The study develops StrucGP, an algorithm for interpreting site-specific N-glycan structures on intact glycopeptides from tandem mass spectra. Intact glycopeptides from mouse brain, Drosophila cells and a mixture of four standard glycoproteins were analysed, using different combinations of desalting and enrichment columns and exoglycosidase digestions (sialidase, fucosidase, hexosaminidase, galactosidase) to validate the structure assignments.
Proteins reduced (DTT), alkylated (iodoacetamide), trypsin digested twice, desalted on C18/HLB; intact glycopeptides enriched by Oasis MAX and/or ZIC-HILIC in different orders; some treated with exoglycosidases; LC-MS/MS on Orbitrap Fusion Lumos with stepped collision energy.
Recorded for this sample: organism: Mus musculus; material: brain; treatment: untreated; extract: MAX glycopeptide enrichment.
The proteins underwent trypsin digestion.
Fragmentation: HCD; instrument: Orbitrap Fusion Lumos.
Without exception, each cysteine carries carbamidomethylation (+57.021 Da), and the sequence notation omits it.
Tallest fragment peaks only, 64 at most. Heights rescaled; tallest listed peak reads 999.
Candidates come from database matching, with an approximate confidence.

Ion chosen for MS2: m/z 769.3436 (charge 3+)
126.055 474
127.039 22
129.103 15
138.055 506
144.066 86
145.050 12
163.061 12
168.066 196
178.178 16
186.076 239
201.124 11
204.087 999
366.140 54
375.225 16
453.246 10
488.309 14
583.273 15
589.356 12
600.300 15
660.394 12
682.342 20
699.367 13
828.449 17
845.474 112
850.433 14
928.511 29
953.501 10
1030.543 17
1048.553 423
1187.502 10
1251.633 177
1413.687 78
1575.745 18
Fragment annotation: [(375.225, "y3"), (488.309, "y4"), (589.356, "y5"), (660.394, "y6"), (600.300, "b6"), (699.367, "b7"), (129.103, "y1-H2O"), (453.246, "b5-H2O"), (583.273, "b6-NH3"), (682.342, "b7-NH3"), (138.055, "HexNAc fragment oxonium"), (144.066, "HexNAc fragment oxonium"), (168.066, "HexNAc-2H2O oxonium"), (186.076, "HexNAc-H2O oxonium"), (204.087, "HexNAc oxonium"), (366.140, "HexHexNAc oxonium"), (845.474, "Y0"), (1048.553, "Y1"), (1251.633, "Y2"), (1413.687, "Y3"), (1575.745, "Y4")]
Matches:
1) AN(+1460.53)ATIEVK	probable
PTMs: an N-glycan of composition HexNAc4Hex4 on N2
Chemical formula: C92H156N14O53
Precursor mass error: +6.4 ppm
Order not shown by the fragments: A1-N2